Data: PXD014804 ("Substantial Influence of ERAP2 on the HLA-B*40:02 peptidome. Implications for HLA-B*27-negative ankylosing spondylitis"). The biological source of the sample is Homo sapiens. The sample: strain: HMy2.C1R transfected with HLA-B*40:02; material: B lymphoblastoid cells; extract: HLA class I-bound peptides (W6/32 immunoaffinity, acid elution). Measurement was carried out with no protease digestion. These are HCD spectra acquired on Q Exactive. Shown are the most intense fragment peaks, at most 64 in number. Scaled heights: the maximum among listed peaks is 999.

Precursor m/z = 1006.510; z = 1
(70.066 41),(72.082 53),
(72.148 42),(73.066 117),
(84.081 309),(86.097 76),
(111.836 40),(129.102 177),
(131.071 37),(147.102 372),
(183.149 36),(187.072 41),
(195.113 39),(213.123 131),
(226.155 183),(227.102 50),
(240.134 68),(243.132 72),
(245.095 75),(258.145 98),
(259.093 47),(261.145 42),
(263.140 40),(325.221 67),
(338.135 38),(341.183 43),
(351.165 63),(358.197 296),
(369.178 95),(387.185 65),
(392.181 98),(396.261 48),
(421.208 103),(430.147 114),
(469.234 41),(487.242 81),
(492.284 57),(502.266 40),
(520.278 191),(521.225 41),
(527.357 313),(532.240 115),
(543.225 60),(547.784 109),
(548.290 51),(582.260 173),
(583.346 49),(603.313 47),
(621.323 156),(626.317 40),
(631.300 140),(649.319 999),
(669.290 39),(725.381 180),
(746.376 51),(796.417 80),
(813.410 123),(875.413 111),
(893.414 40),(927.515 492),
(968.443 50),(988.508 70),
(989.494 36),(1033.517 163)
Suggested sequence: KEYVEPEL (0.99)
Matched intensity: 42%
Ion assignments:
(70.066 41) "immonium P",(72.082 53) "immonium V",
(72.148 42) "?",(73.066 117) "?",
(84.081 309) "immonium K-NH3",(86.097 76) "immonium L/I",
(111.836 40) "?",(129.102 177) "?",
(131.071 37) "?",(147.102 372) "?",
(183.149 36) "?",(187.072 41) "?",
(195.113 39) "?",(213.123 131) "?",
(226.155 183) "?",(227.102 50) "?",
(240.134 68) "?",(243.132 72) "y2-H2O",
(245.095 75) "?",(258.145 98) "b2",
(259.093 47) "?",(261.145 42) "y2",
(263.140 40) "?",(325.221 67) "?",
(338.135 38) "?",(341.183 43) "?",
(351.165 63) "?",(358.197 296) "y3",
(369.178 95) "?",(387.185 65) "?",
(392.181 98) "int EYV",(396.261 48) "?",
(421.208 103) "b3",(430.147 114) "?",
(469.234 41) "y4-H2O",(487.242 81) "y4",
(492.284 57) "a4",(502.266 40) "b4-H2O",
(520.278 191) "b4",(521.225 41) "int EYVE",
(527.357 313) "?",(532.240 115) "?",
(543.225 60) "?",(547.784 109) "?",
(548.290 51) "?",(582.260 173) "?",
(583.346 49) "?",(603.313 47) "?",
(621.323 156) "a5",(626.317 40) "?",
(631.300 140) "?",(649.319 999) "b5",
(669.290 39) "?",(725.381 180) "?",
(746.376 51) "b6",(796.417 80) "?",
(813.410 123) "?",(875.413 111) "b7",
(893.414 40) "?",(927.515 492) "?",
(968.443 50) "?",(988.508 70) "p-H2O",
(989.494 36) "p-NH3",(1033.517 163) "?"